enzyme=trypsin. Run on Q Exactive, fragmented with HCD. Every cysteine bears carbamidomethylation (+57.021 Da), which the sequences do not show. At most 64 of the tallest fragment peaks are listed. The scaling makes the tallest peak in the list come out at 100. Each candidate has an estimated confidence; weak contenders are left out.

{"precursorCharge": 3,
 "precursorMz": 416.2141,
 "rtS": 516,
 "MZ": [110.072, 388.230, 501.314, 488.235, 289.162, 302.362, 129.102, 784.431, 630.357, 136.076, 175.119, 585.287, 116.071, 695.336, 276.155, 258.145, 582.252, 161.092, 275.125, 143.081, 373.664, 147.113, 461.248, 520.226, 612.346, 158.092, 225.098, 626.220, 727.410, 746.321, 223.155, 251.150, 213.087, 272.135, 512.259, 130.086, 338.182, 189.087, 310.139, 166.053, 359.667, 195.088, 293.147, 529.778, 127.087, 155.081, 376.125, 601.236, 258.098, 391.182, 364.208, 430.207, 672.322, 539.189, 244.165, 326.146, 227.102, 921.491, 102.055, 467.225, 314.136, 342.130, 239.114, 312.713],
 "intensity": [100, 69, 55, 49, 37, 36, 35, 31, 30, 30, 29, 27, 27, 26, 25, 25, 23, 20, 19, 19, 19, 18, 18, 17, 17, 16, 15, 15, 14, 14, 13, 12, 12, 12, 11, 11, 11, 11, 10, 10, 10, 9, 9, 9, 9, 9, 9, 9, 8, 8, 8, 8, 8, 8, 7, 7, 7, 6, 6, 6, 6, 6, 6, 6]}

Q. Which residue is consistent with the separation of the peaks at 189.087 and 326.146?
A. The gap amounts to 137.059; the matching residue is histidine (H) at residue mass 137.059.

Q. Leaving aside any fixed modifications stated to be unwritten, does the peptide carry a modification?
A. None.

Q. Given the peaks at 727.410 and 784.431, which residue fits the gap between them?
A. gap=57.021; residue=glycine (G); residue mass=57.021

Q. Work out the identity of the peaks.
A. 110.072 (H immonium); 388.230 (y3); 501.314 (y4); 289.162 (y2); 784.431 (y7); 630.357 (y5); 175.119 (y1); 161.092 (a2); 275.125 (internal-HH); 373.664 (b7(2+)); 461.248 (y8(2+)); 520.226 (b5); 612.346 (y5-H2O); 158.092 (y1-NH3); 727.410 (y6); 746.321 (b7); 272.135 (y2-NH3); 189.087 (b2); 195.088 (internal-HG); 529.778 (y9(2+)); 127.087 (internal-GP-CO); 155.081 (internal-GP); 364.208 (y6(2+)); 430.207 (b8(2+)); 326.146 (b3); 227.102 (internal-PE); 921.491 (y8); 102.055 (E immonium); 239.114 (internal-TH)

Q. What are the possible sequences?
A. STHHGPELVNR - 0.99